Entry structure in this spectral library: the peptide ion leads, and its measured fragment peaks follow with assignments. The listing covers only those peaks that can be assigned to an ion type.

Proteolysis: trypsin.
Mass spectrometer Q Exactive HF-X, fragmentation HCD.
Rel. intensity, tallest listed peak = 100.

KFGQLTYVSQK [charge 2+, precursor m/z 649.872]
	129.104 | 100 y1-H2O
	130.088 | 29 y1-NH3
	147.115 | 27 y1
	258.145 | 12 y2-NH3
	362.208 | 30 y3
	624.343 | 11 y5
	641.353 | 31 p-NH3++
	725.393 | 13 y6
	838.470 | 21 y7
	937.526 | 15 b8
	1023.561 | 33 y9
	1170.626 | 29 y10
Chance of being right: 90%

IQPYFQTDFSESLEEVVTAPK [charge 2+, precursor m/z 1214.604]
	225.126 | 10 b2-NH3
	233.131 | 25 int(PY-CO)
	242.153 | 48 b2
	244.169 | 44 y2
	261.127 | 41 int(PY)
	276.138 | 9 int(FQ)
	315.206 | 18 y3
	339.207 | 10 b3
	408.196 | 30 int(PYF)
	416.257 | 29 y4
	515.327 | 19 y5
	536.256 | 29 int(QPYF)
	637.305 | 11 int(PYFQT)
	649.343 | 10 b5
	752.330 | 18 int(PYFQTD)
	872.481 | 11 y8
	985.555 | 10 y9
	1072.597 | 23 y10
	1085.033 | 18 y19-H2O++
	1094.043 | 100 y19++
	1201.652 | 14 y11
	1288.674 | 30 y12
	1435.744 | 21 y13
	1550.782 | 21 y14
	1651.826 | 33 y15
	1779.893 | 13 y16
	1926.975 | 9 y17
Chance of being right: 90%